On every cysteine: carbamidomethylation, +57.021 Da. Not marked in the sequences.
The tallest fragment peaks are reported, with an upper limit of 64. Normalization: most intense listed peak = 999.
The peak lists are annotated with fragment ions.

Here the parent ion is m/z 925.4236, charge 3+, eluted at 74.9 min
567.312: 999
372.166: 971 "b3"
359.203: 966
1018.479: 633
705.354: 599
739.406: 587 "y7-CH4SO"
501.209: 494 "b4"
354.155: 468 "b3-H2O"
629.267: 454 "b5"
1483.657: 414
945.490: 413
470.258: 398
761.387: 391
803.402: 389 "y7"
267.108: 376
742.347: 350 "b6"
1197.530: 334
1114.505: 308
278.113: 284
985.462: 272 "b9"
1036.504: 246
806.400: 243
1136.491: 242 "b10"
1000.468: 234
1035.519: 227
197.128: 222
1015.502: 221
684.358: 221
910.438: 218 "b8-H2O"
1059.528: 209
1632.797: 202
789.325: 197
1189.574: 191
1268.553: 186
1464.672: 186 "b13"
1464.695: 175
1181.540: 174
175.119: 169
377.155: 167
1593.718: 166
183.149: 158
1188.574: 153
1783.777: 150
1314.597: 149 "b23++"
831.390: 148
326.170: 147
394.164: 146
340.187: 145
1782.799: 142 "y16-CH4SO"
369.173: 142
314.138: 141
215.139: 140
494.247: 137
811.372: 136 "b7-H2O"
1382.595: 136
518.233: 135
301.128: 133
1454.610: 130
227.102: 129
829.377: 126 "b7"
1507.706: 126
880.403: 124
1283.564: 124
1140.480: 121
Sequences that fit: {"AYHEQLSVGEITNACFEPANQM(+15.99)VK plus a sodium ion in place of a proton (+21.982 Da), site not determined": "40%"}
Neutral mass: 2773.249 Da

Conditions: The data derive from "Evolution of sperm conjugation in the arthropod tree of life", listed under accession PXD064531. The proteins were cleaved with trypsin. MS/MS acquired on Orbitrap Fusion Lumos.